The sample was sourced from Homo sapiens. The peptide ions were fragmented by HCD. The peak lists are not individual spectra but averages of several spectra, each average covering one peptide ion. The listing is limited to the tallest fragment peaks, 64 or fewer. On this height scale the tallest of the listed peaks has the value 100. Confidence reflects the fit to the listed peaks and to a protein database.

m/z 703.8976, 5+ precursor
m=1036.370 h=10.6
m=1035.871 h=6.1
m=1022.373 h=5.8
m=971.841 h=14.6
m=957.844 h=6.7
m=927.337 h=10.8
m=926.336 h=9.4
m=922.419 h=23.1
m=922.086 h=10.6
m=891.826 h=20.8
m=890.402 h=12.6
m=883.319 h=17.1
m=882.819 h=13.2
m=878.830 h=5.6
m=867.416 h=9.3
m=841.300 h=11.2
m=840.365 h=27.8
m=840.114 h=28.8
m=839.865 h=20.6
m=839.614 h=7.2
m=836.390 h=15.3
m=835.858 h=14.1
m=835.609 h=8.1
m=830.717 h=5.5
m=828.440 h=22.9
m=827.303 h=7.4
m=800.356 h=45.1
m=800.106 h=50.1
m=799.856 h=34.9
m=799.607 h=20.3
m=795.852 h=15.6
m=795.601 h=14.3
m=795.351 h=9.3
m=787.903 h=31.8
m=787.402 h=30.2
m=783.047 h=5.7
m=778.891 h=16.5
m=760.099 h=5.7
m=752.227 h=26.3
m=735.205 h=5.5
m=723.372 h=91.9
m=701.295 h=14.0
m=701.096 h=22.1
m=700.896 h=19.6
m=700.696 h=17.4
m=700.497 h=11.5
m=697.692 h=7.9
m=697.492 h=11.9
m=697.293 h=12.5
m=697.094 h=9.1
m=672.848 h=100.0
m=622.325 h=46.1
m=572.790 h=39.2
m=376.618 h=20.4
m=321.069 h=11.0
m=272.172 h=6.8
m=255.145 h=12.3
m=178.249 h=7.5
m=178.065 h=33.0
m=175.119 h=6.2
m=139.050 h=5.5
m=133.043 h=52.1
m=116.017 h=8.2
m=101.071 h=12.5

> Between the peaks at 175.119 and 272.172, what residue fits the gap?
For a gap of 97.053, the match is proline (P), with residue mass 97.053.

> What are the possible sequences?
C(+57.02)C(+57.02)C(+57.02)RDPC(+57.02)C(+57.02)C(+57.02)RPVTC(+57.02)QTTVC(+57.02)RPVTC(+57.02)VPR 0.99

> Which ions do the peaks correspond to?
Q immonium 101.071 | a1 133.043 | y1 175.119 | y2-NH3 255.145 | y2 272.172 | b2 321.069 | b5++ 376.618 | y9++ 572.790 | y10++ 622.325 | y11++ 672.848 | parent-NH3^5 700.497 | parent-NH3^5 isotope 700.696 | parent-NH3^5 2nd isotope 700.896 | parent-NH3^5 3rd isotope 701.096 | y12++ 723.372 | b5-NH3 735.205 | b5 752.227 | y13-NH3++ 778.891 | y19+++ 783.047 | y13++ 787.402 | y13++ isotope 787.903 | y7 828.440 | y20+++ 836.390 | b12++ 841.300 | y14++ 867.416 | b13-H2O++ 882.819 | b13-NH3++ 883.319 | b13++ 891.826 | y22+++ 922.086 | y22+++ isotope 922.419 | b14++ 971.841 | b15++ 1035.871 | b15++ isotope 1036.370

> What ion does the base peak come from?
It is y11++ at m/z 672.848: the last 11 residues (TVCRPVTCVPR), charge 2+.

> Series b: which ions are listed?
b2, b5, b12, b13, b14 and b15.